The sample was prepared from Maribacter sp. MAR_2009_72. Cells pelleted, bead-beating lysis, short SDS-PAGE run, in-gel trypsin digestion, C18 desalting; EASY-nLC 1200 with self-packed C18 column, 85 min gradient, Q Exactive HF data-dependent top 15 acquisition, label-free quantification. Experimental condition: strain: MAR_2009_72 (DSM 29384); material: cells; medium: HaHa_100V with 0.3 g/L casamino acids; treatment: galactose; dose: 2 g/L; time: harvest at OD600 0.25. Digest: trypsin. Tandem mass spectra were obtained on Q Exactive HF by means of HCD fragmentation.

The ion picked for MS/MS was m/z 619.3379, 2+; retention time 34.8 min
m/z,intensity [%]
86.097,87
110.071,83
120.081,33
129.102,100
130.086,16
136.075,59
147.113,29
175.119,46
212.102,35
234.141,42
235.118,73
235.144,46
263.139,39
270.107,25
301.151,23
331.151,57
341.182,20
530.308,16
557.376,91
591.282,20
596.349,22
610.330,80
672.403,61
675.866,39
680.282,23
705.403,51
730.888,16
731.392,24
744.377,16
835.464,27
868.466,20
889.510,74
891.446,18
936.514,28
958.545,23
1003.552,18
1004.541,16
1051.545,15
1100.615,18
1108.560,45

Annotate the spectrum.
147.113 y1, 234.141 y2, 889.510 y9, 1003.552 y10, 1100.615 y11, 235.118 b2, 744.377 b8, 891.446 b9, 1004.541 b10, 129.102 y1-H2O, 130.086 y1-NH3, 331.151 b3-H2O, 610.330 precursor-H2O^2, 212.102 int. PN, 86.097 Imm-L/I, 110.071 Imm-H, 120.081 Imm-F

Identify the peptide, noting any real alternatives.
HPNPGAGIFLSK
Confidence in the match: 99%

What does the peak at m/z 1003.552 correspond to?
At m/z 1003.552 the ion is y10, which denotes the last 10 residues (NPGAGIFLSK), charge 1+.

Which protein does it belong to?
Aspartate carbamoyltransferase (pyrB, A0A1H4J1I9, Maribacter dokdonensis), residues 110 to 121 (shared; other genes: 1).

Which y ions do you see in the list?
y1, y2, y9, y10 and y11.

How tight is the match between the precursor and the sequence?
Computed m/z 619.3380, giving -0.2 ppm error.